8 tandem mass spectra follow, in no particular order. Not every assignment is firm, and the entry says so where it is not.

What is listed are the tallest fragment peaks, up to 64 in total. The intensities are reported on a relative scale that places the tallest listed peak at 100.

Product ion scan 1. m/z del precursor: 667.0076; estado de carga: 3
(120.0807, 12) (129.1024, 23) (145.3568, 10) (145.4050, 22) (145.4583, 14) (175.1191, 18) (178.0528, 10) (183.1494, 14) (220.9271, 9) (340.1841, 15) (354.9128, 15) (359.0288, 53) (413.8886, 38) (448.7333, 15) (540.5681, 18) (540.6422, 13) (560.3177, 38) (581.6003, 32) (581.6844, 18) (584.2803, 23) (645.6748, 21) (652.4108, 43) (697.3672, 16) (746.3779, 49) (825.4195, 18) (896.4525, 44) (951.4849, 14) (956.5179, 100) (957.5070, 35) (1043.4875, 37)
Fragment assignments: y1 +R (175.1191), y5 (560.3177), y7 +AD (746.3779), y9 +PL (956.5179), b4 (584.2803), b5 +I (697.3672), b6 +Q (825.4195), b7 +A (896.4525), b7²⁺ (448.7333), b8 +M(+15.99) (1043.4875), b5-H2O²⁺ (340.1841), precursor-CH4SO³⁺ (645.6748)
Candidates:
1. (+42.01)-RQEQIQAM(+15.99)PLADSQAVR: 70%

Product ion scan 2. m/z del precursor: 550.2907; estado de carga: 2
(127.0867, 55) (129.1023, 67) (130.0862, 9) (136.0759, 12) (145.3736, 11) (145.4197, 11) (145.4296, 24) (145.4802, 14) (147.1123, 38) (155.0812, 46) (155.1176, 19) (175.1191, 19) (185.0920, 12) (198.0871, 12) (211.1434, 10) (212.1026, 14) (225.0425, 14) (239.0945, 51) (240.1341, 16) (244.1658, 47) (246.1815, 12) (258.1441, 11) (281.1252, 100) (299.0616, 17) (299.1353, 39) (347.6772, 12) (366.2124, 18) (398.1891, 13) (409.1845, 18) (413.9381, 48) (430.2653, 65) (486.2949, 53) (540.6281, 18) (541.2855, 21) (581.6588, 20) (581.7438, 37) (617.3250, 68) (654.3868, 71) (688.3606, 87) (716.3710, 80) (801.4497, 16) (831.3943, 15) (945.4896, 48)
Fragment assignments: y1 +K (147.1123), y2 +P (244.1658), y7 (617.3250), y8 +A (688.3606), y9 +I (801.4497), y11 +GS (945.4896), b2 +(+26.02)-GA (155.0812), b3 +G (212.1026), b4 +S (299.1353), y1-H2O (129.1023), y1-NH3 (130.0862), b4-H2O (281.1252), a2 (127.0867), precursor-H2O²⁺ (541.2855), int. SP (185.0920), int. GSI-H2O (240.1341), int. GSI (258.1441)
Candidates:
1. (+26.02)-GAGSIAGASASPK: 85%
PTMs: an acetaldehyde adduct on the N-terminus | Precursor error: -0.1 ppm | Cleavages seen: 7 of 12 | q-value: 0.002

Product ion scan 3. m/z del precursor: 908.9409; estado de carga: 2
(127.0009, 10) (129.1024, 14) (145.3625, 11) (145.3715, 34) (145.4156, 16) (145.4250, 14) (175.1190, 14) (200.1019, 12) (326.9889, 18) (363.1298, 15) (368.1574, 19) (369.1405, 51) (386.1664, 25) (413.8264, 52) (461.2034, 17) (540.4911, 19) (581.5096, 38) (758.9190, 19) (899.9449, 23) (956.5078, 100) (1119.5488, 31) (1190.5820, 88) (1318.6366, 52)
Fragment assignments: y1 +R (175.1190), y9 (956.5078), y10 +M(+31.99) (1119.5488), y11 +A (1190.5820), y12 +Q (1318.6366), b3 +QEQ (386.1664), b3-H2O (368.1574), b3-NH3 (369.1405), precursor-H2O²⁺ (899.9449), int. QA (200.1019), int. QAM(+31.99) (363.1298)
Candidates:
1. QEQIQAM(+31.99)PLADSQAVR: 40%

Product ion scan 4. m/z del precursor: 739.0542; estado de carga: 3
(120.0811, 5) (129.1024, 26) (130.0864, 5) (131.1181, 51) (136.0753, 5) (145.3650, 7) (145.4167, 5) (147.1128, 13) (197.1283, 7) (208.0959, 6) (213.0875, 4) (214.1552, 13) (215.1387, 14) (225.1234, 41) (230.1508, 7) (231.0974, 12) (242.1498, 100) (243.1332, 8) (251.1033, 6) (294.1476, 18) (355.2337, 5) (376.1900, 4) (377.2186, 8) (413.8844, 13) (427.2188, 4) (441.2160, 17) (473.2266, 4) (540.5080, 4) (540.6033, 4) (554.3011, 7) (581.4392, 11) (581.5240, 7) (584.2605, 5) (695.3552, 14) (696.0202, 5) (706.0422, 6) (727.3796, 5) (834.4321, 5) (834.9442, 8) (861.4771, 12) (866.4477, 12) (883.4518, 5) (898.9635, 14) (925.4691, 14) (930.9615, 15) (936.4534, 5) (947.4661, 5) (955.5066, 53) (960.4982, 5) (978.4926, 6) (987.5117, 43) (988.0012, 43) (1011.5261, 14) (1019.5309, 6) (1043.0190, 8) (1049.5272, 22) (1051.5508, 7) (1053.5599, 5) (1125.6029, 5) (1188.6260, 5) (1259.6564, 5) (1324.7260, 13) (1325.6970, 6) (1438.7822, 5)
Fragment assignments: -
Candidates: unknown

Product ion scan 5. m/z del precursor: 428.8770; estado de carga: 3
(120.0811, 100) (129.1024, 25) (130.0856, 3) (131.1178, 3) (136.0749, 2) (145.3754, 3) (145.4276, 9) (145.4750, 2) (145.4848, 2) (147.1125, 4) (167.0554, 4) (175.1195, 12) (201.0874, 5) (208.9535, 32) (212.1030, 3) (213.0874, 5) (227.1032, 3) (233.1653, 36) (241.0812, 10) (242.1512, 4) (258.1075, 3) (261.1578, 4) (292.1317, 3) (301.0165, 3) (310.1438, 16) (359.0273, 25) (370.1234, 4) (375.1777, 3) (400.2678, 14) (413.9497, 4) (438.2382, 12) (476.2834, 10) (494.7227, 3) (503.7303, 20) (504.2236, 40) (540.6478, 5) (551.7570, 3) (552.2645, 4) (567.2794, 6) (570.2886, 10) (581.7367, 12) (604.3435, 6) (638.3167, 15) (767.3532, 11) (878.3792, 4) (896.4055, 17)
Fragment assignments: y1 +K (147.1125), y2 +M(+31.99) (310.1438), y3 +K (438.2382), y4 +E (567.2794), y5 +A (638.3167), y6 +E (767.3532), y7 +E (896.4055), b2 +FL (261.1578), y1-H2O (129.1024), y1-NH3 (130.0856), y2-H2O (292.1317), y6-H2O²⁺ (375.1777), y7-H2O (878.3792), y8-H2O²⁺ (503.7303), y8-NH3²⁺ (504.2236), a2 (233.1653), int. EA (201.0874), int. LQ (242.1512), int. QE (258.1075), imm(F) (120.0811)
Candidates:
1. FLQEEAEKM(+31.99)K: 90%
PTMs: dioxidation on M9 | Elemental formula: C55H89N13O20S | Precursor error: +1.9 ppm | Cleavages seen: 8 of 9 | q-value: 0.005

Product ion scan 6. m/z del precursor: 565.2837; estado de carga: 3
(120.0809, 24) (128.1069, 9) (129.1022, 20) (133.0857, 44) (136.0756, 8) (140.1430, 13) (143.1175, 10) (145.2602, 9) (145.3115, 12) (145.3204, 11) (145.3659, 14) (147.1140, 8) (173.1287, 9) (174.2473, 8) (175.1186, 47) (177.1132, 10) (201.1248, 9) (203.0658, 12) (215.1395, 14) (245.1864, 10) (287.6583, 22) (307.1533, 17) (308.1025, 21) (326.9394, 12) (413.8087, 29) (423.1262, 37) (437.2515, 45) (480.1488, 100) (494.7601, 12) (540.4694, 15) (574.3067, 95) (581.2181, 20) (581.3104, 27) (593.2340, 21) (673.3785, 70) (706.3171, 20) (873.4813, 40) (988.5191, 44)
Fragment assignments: y1 +R (175.1186), y3 +YV (437.2515), y4 +H (574.3067), y4²⁺ (287.6583), y5 +V (673.3785), y7 +SL (873.4813), y8 +D (988.5191), y8²⁺ (494.7601), b2 +RC(+47.98) (308.1025), b3 +D (423.1262), b4 +G (480.1488), b5 +L (593.2340), b6 +I (706.3171), b3-H2O²⁺ (203.0658), int. SL-CO (173.1287), int. SL (201.1248), imm(Y) (136.0756)
Candidates:
1. RC(+47.98)DGLIDSLVHYVR: 85%
PTMs: trioxidation on C2 | Elemental formula: C71H116N22O24S | Precursor error: +2.3 ppm | Cleavages seen: 10 of 13 | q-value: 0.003

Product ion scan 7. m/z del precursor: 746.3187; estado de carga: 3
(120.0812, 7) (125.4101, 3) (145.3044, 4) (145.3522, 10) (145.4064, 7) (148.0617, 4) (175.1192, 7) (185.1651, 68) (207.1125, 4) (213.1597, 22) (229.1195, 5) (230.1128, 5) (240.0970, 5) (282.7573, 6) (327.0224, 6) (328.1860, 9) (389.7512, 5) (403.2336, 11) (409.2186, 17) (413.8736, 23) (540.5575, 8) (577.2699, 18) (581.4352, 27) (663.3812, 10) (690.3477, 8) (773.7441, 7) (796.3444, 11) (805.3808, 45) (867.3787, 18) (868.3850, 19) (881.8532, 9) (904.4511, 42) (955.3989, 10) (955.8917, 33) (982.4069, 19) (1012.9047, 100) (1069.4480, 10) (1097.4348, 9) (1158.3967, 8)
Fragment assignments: y1 +R (175.1192), y3 +SF (409.2186), y6 +EEE (796.3444), y7 +A (867.3787), y8 +D (982.4069), y9 +D (1097.4348), y15²⁺ (881.8532), y16²⁺ +F (955.3989), y17²⁺ +D (1012.9047), y18²⁺ +I (1069.4480), b2 +VI (213.1597), b3 +D (328.1860), a2 (185.1651), int. ID (229.1195), imm(F) (120.0812), y7 isotope (868.3850)
Candidates:
1. VIDFDENTALDDAEEESFR, carrying a sodium ion in place of a proton (+21.982 Da) at an undetermined site: 90%

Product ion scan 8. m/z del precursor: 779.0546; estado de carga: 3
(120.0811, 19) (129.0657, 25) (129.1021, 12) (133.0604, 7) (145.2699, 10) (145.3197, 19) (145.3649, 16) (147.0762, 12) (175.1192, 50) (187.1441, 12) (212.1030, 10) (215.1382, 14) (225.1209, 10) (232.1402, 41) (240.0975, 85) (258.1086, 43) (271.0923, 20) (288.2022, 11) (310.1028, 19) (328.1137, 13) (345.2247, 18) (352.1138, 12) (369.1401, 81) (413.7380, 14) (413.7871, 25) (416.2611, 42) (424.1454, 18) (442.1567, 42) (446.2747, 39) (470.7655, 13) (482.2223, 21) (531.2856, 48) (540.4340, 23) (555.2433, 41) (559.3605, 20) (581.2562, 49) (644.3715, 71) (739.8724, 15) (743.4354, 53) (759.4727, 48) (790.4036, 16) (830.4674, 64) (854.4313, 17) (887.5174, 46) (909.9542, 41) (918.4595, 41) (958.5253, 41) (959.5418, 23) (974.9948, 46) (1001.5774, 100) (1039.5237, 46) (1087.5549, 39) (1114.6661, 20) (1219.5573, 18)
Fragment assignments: y1 +R (175.1192), y2 +L (288.2022), y3 +Q (416.2611), y4 +D (531.2856), y5 +L (644.3715), y6 +V (743.4354), y7 +S (830.4674), y8 +Q (958.5253), y12²⁺ (739.8724), y13²⁺ +T (790.4036), y14²⁺ +Q (854.4313), y15²⁺ +Q (918.4595), y16²⁺ +L (974.9948), y17²⁺ +E (1039.5237), b2 +EQ (258.1086), y8-H2O²⁺ (470.7655), y15-NH3²⁺ (909.9542), b2-H2O (240.0975), b3-H2O (369.1401), b4-H2O (482.2223), int. TL-CO (187.1441), int. TL (215.1382)
Candidates:
1. EQELQQTLQQEQSVLDQLR and a sodium ion in place of a proton (+21.982 Da), position not fixed by the fragments: 90%

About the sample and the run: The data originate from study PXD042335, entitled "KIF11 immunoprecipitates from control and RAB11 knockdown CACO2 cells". Source organism: Homo sapiens. The sample: strain: Caco2; material: cell lysate immunoprecipitate; genotype: RAB11 knockdown; treatment: anti-KIF11 immunoprecipitation. Digestion of the proteins employed trypsin. Fragmentation: HCD; instrument: Q Exactive HF.